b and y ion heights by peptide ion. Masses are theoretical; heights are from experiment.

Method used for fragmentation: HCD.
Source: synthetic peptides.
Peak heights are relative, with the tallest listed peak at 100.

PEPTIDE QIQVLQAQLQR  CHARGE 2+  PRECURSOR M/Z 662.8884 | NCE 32
175.119 19 y1
242.150 33 b2
303.178 11 y2
370.208 25 b3
416.262 14 y3
428.754 1 y7^2+
469.277 11 b4
542.317 1 y9^2+
544.320 19 y4
582.361 1 b5
615.357 53 y5
743.416 74 y6
781.457 1 b7
856.500 100 y7
955.568 54 y8
1083.627 72 y9
1196.711 3 y10

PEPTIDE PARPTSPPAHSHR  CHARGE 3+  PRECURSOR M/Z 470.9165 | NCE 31
169.097 3 b2
175.119 39 y1
200.109 2 y3^2+
262.153 4 b5^2+
268.638 40 y4^2+
304.157 2 y5^2+
305.669 22 b6^2+
312.178 9 y2
325.198 9 b3
352.683 20 y6^2+
354.195 39 b7^2+
399.210 60 y3
401.209 70 y7^2+
402.722 17 b8^2+
438.240 8 b9^2+
506.770 9 b10^2+
523.299 4 b5
536.269 63 y4
543.776 4 y10^2+
550.286 6 b11^2+
607.306 43 y5
610.331 100 b6
618.815 6 b12^2+
621.826 4 y11^2+
657.345 11 y12^2+
704.359 89 y6
801.411 8 y7
875.473 34 b9
888.443 2 y8

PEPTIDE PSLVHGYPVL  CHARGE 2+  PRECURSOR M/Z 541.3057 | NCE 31
132.102 22 y1
185.092 6 b2
231.170 4 y2
296.166 14 b6^2+
298.176 5 b3
328.223 24 y3
377.698 60 b7^2+
426.224 38 b8^2+
475.758 6 b9^2+
534.303 10 b5
591.325 18 b6
685.367 5 y6
754.388 100 b7
851.441 4 b8
950.509 19 b9
984.551 8 y9

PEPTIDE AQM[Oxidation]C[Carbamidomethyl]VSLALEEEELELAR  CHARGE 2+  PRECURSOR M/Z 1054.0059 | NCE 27
175.119 9 y1
200.103 15 b2
246.156 11 y2
347.138 20 b3
359.240 14 y3
488.283 14 y4
507.169 14 b4
601.367 11 y5
606.237 22 b5
693.269 8 b6
730.409 11 y6
806.354 12 b7
859.452 15 y7
877.391 14 b8
954.458 11 y16^2+
988.495 29 y8
990.475 8 b9
1018.487 2 y17^2+
1117.537 53 y9
1119.517 4 b10
1230.621 71 y10
1248.560 2 b11
1301.658 90 y11
1377.603 1 b12
1414.742 31 y12
1501.774 100 y13
1506.645 1 b13
1600.843 18 y14
1748.772 1 b15
1760.874 17 y15
1907.909 3 y16

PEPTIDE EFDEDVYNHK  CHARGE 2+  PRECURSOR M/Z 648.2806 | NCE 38
147.113 15 y1
277.118 9 b2
284.172 100 y2
330.677 4 y5^2+
388.190 4 y6^2+
392.145 7 b3
398.215 56 y3
452.712 2 y7^2+
510.225 4 y8^2+
561.278 52 y4
636.215 2 b5
660.346 28 y5
775.373 26 y6
904.416 12 y7
1019.443 22 y8

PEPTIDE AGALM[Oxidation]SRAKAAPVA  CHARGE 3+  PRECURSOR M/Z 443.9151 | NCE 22
129.066 17 b2
189.123 2 y2
200.103 7 b3
286.176 4 y3
313.187 2 b4
357.213 1 y4
435.761 4 y9^2+
460.222 2 b5
487.266 3 b10^2+
509.279 9 y10^2+
522.785 14 b11^2+
565.821 33 y11^2+
571.311 18 b12^2+
601.340 60 y12^2+
620.845 63 b13^2+
629.850 100 y13^2+
703.356 1 b7
774.393 1 b8
973.525 2 b10

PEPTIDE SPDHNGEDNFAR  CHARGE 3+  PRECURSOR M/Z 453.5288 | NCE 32
175.119 58 y1
185.092 27 b2
246.156 88 y2
276.114 3 b5^2+
300.119 4 b3
304.625 4 b6^2+
369.146 4 b7^2+
393.224 100 y3
426.660 5 b8^2+
437.178 5 b4
507.267 68 y4
530.234 17 y9^2+
551.221 4 b5
587.747 13 y10^2+
608.242 15 b6
622.294 65 y5
636.274 18 y11^2+
737.285 5 b7
751.337 6 y6
808.358 23 y7
852.312 16 b8
922.401 22 y8
966.355 5 b9

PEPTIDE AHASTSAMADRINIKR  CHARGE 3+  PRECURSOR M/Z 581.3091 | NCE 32
175.119 18 y1
209.103 61 b2
280.140 15 b3
367.172 2 b4
400.267 9 y6^2+
558.819 1 y9^2+
594.338 1 y10^2+
637.854 5 y11^2+
643.425 1 y5
688.377 8 y12^2+
731.893 43 y13^2+
767.412 100 y14^2+

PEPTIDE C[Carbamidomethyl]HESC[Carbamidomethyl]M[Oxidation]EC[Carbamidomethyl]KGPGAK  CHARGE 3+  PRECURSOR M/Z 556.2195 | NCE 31
147.113 63 y1
298.097 95 b2
359.189 47 y7^2+
372.224 30 y4
427.139 14 b3
429.246 69 y5
475.644 9 b7^2+
620.760 41 y11^2+
674.202 16 b5
685.281 100 y12^2+
717.371 35 y7
846.414 41 y8
1110.311 10 b8

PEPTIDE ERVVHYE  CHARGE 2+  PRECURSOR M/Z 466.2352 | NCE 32
148.060 8 y1
286.151 5 b2
311.124 36 y2
311.177 49 b5^2+
385.219 5 b3
392.709 10 b6^2+
401.714 21 y6^2+
448.183 8 y3
484.288 45 b4
621.347 100 b5
646.320 2 y5
784.410 1 b6
802.421 2 y6

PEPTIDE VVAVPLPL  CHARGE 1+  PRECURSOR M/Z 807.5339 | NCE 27
199.144 1 b2
229.155 42 y2
270.181 13 b3
369.250 23 b4
439.292 100 y4
466.302 5 b5
538.360 5 y5
579.386 34 b6
609.397 4 y6
676.439 1 b7

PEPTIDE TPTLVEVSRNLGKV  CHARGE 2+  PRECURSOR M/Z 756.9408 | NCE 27
199.108 10 b2
246.181 20 y2
300.155 10 b3
303.203 20 y3
413.239 40 b4
512.308 40 b5
641.350 20 b6
657.891 30 y12^2+
698.401 100 b13^2+
706.417 40 y13^2+
773.463 30 y7
872.531 30 y8
983.552 30 b9
1001.574 70 y9
1100.642 50 y10
1210.679 30 b11
1213.726 10 y11
1267.700 20 b12
1314.774 20 y12

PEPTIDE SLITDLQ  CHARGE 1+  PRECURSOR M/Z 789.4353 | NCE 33
147.076 67 y1
201.123 100 b2
260.160 56 y2
314.207 46 b3
415.255 38 b4
476.235 14 y4
530.282 27 b5
589.319 9 y5
643.366 9 b6